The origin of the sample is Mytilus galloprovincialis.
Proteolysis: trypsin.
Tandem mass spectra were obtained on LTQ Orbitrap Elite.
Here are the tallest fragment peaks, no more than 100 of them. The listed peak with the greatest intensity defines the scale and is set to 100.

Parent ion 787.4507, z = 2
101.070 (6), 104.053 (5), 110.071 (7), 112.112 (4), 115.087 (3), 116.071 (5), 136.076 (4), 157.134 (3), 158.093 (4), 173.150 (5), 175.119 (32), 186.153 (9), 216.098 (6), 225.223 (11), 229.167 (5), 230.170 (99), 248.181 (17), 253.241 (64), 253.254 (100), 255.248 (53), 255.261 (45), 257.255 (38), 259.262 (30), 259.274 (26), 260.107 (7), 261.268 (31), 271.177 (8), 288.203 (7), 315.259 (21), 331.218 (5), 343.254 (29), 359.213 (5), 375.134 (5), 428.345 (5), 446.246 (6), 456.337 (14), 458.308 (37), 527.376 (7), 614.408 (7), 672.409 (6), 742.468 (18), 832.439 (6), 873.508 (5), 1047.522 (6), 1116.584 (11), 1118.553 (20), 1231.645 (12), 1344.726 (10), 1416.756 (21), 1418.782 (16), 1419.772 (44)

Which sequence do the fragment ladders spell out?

The neutral mass is 1572.887 Da for the 2+ precursor at m/z 787.4507.

y series, C-terminal residue first, counted from water plus a proton (19.018):
y1 175.119: +156.101 = R
y2 288.203: +113.084 = L/I
y4 458.308: +170.105 = possibly A + V, or G + L/I (order not shown)
y? 832.439: +374.131 = a stretch of undetermined residues
y? 1047.522: +215.083 = possibly N + T, or Q + S (order not shown)
y? 1118.553: +71.031 = A
y? 1231.645: +113.092 = L/I
From the final y ion to the full peptide (MH+): 342.25 = L/I with the terminal +229.16

b ladder as read from the N-terminus, with a proton (1.007) as the base:
b1 343.254: +342.247 = L/I with the terminal +229.16
b2 456.337: +113.083 = L/I
b3 527.376: +71.039 = A
b4 614.408: +87.032 = S
b5 742.468: +128.060 = Q
b6 873.508: +131.040 = M
b8 1116.584: +243.076 = possibly D + Q, or E + N (order not shown)

What the steps support is (tmt)-LLASQM[243.076][170.105]LR; they leave the rest open. Leu and Ile weigh the same, so both are written L.

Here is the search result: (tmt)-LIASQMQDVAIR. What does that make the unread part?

QD accounts for the 243.076 gap (calc. 243.086).
VA accounts for the 170.105 gap (calc. 170.106).
Its calculated mass is 1572.886 Da, and the precursor gives 1572.887.

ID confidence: high, 99%
Ions assigned: y1 = 175.119 | y2 = 288.203 | y4 = 458.308 | y7 = 832.439 | y9 = 1047.522 | y10 = 1118.553 | y11 = 1231.645 | b1 = 343.254 | b2 = 456.337 | b3 = 527.376 | b4 = 614.408 | b5 = 742.468 | b6 = 873.508 | b8 = 1116.584 | y1-NH3 = 158.093 | y2-NH3 = 271.177 | a1 = 315.259 | a2 = 428.345 | int. MQD = 375.134 | imm. Q = 101.070 | imm. M = 104.053 | cleaved tag = 230.170